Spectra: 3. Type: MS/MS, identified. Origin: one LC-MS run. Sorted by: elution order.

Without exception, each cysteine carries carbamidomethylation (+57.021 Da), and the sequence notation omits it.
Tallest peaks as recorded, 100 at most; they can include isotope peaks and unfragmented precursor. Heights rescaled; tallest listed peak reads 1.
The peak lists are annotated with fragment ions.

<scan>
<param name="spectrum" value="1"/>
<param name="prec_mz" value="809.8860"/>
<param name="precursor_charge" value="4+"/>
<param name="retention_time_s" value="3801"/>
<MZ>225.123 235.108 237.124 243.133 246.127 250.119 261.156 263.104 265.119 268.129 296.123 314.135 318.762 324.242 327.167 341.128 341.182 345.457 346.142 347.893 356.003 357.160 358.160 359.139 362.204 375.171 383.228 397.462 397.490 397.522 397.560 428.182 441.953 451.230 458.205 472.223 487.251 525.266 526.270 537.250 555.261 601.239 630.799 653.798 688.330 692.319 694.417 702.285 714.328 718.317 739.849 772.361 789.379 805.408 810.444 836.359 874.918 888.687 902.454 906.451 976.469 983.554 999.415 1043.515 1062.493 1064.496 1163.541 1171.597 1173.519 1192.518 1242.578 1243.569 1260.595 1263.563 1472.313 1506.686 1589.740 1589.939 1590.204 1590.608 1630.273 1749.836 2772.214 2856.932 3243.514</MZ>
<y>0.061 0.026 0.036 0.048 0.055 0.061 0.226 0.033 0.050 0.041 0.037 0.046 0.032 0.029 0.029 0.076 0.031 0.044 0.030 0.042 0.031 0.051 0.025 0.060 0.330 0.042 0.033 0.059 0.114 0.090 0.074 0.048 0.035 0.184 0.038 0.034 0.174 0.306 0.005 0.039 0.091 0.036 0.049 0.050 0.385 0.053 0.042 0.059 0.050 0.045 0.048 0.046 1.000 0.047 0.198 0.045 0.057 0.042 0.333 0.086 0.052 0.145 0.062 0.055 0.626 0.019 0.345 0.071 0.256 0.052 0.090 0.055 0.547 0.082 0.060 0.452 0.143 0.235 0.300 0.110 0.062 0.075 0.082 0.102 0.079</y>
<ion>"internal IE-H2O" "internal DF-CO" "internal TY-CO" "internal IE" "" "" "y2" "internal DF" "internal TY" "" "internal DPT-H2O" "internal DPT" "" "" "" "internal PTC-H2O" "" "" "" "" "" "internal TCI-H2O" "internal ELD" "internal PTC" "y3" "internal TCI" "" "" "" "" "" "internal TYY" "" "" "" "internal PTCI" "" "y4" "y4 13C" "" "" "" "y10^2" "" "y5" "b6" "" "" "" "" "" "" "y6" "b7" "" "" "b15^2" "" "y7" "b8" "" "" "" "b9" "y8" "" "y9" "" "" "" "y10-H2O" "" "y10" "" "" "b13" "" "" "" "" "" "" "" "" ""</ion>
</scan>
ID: KDFETAITHYDNAIELDPTCITYYTNK
Reliability: 99%
Other possibilities: n/a
Modifications: only the fixed ones
Bonds covered: 15 of 26
Protein match: Stress-induced-phosphoprotein 1 (G4VPU9)
Order taken from the database: K1-A6, Y10-A13, I14-E15, L16-D17, N26-K27

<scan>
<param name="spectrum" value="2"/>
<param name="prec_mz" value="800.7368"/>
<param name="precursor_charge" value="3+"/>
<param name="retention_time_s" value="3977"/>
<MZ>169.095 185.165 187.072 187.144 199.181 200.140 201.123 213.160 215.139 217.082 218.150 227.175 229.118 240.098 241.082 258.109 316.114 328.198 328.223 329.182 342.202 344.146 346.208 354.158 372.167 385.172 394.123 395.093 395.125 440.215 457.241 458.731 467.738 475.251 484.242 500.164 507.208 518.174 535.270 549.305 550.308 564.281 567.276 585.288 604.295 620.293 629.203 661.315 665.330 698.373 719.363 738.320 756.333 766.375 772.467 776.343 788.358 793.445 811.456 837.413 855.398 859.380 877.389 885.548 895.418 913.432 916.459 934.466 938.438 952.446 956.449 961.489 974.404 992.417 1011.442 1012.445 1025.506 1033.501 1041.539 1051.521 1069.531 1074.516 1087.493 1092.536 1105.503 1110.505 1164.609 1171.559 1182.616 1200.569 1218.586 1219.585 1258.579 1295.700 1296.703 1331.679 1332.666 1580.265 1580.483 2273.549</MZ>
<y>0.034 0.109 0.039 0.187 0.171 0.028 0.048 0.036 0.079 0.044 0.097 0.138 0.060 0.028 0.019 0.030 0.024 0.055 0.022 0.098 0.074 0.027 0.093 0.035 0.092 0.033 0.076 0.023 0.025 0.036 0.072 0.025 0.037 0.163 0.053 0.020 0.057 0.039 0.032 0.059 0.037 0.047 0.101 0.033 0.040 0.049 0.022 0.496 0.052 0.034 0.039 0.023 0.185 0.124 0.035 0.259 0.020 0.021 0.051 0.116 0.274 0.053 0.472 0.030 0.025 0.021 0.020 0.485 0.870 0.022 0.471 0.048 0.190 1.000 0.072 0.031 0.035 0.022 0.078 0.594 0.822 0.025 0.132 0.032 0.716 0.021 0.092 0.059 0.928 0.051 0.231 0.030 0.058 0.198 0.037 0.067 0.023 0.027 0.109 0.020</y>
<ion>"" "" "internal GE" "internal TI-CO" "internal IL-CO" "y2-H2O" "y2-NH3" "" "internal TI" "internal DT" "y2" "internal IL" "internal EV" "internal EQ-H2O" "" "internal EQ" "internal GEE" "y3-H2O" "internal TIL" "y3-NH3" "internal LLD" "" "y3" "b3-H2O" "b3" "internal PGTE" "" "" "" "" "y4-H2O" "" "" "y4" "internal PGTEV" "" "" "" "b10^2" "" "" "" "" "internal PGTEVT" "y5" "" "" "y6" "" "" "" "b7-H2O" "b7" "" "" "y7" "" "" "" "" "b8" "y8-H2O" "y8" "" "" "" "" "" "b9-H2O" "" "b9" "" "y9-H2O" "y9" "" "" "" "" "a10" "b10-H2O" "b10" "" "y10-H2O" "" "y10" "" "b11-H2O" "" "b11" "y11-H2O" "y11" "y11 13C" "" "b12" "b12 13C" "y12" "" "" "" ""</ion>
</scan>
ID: SFHPGTEVTILLLDTDGEEQAK
Reliability: 99%
Other possibilities: n/a
Modifications: none
Bonds covered: 15 of 21
Protein match: LTD domain-containing protein (A0A5K4FFR4)
Order taken from the database: S1-H3, P4-E7, A21-K22

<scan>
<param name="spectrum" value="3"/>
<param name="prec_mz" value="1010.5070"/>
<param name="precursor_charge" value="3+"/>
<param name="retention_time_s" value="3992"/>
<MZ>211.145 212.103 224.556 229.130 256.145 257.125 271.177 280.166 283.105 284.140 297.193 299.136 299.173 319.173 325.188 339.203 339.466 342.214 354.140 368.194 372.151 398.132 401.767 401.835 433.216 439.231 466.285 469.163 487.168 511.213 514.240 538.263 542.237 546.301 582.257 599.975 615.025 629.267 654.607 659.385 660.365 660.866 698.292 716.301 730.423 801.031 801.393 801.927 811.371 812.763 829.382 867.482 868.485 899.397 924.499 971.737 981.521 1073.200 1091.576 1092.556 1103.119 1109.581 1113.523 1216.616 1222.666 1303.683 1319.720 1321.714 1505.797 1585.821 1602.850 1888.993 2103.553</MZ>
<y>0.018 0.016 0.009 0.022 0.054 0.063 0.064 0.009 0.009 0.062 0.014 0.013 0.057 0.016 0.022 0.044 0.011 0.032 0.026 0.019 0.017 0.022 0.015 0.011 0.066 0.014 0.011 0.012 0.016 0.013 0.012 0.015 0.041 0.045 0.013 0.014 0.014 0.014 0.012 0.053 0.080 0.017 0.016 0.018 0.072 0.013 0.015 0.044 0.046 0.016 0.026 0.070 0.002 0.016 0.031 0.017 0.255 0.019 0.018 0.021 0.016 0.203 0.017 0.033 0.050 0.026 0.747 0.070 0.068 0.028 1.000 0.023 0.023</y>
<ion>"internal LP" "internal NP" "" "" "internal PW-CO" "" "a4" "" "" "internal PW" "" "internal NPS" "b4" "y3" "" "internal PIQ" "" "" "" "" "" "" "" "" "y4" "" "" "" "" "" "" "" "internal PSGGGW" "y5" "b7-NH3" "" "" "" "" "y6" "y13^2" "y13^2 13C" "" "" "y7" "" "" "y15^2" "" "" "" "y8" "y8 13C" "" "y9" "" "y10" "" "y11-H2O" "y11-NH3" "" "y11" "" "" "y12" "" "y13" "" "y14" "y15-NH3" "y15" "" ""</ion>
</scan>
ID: GGAIADNPSGGGWSSLPWPIQGGHALINGSR
Reliability: 90%
Other possibilities: n/a
Modifications: none
Bonds covered: 14 of 30
Protein match: LLGL domain-containing protein (A0A5K4F378)
Order taken from the database: G1-I4, A5-L16, G29-R31

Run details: Biological source: Schistosoma mansoni. The study maps the proteins of the esophagus and gut of adult Schistosoma mansoni to find vaccine candidates targeted by protective immunity. Dissected esophageal fragments and male heads were compared by shotgun proteomics with the posterior third of the male body, used as a reference proteome for relative quantification. The digestion used trypsin.